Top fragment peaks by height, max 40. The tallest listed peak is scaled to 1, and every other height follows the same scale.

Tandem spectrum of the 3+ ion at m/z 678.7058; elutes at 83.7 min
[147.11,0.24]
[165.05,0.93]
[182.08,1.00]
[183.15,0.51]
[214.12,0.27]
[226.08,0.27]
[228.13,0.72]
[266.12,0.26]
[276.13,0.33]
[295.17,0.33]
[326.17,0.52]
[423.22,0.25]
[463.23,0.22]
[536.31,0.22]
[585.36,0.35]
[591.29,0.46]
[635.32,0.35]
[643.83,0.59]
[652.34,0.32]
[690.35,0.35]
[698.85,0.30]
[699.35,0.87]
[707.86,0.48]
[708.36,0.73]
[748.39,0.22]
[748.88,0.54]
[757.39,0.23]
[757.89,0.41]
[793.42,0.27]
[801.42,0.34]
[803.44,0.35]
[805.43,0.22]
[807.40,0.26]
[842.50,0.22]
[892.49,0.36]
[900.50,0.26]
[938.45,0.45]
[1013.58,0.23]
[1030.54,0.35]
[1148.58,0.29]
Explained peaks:
ion	m/z
y1	182.08
b2-H2O	226.08
y2	295.17
internal PVE	326.17
internal PVEH	463.23
internal PLPVE	536.31
internal PVEHQ	591.29
b11-NH3++	635.32
b11++	643.83
b12-H2O++	698.85
b12-NH3++	699.35
b12++	707.86
b12++ M+1	708.36
b13-H2O++	748.39
b13-NH3++	748.88
b13++	757.39
b13++ M+1	757.89
b14-NH3++	805.43
b7-NH3	807.40
Putative peptide: QDQNKPLPVEHQVLIIY
Estimated confidence: fairly high, 90%
Mods: none
Formula: C93H148N24O27
Calculated monoisotopic mass: 2033.0946 Da
Mass error: +0.5 ppm
Explained intensity: 52%
Bond coverage: 5 of 16
From protein: ATP synthase subunit alpha (atpA, P63675)
Organism: Staphylococcus aureus
Neutral mass: 2033.096 Da
Peptide ends: one end was not made by the enzyme

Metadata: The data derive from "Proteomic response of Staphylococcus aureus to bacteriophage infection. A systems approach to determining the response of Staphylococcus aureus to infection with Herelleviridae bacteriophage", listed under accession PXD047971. Taxonomy: Staphylococcus aureus. The study asks how a phage-resistant clinical Staphylococcus aureus strain of sequence type 239 responds to infection with a Herelleviridae phage. Exponential cultures were either infected with phage vB_SauM-515A1 at MOI 10 or left uninfected for 30 min, in three biological replicates, and analysed by proteomics alongside transcriptomics. Sample details: strain: SA191REV (sequence type 239); material: cells; medium: LB. Proteins were digested with trypsin. Acquisition was done on Q Exactive HF.